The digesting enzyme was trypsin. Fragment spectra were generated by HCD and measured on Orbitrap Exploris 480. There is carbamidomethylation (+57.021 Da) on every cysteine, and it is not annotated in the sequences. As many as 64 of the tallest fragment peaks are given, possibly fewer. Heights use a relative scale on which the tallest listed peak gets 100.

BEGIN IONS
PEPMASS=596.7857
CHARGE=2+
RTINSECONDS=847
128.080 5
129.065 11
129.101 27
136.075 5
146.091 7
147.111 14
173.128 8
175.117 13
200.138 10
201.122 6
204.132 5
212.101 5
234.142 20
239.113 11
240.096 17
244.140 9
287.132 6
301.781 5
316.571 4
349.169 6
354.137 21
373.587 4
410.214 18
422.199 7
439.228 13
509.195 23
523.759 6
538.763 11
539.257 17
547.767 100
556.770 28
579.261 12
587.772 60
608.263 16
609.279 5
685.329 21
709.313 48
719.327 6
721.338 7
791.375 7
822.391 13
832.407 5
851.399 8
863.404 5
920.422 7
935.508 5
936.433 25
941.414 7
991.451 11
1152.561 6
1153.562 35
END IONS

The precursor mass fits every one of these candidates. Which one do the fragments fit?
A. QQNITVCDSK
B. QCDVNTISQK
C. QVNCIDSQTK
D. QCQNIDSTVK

A (QQNITVCDSK). Matched b and y ions stand at 8 for A, 1 for B, 2 for C and 1 for D.

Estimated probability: 99%
Fragment matches:
147.111 → y1
234.142 → y2
349.169 → y3
509.195 → y4
608.263 → y5
709.313 → y6
822.391 → y7
936.433 → y8
129.101 → y1-H2O
239.113 → b2-H2O
240.096 → b2-NH3
354.137 → b3-NH3
941.414 → b8-H2O
587.772 → p-H2O^2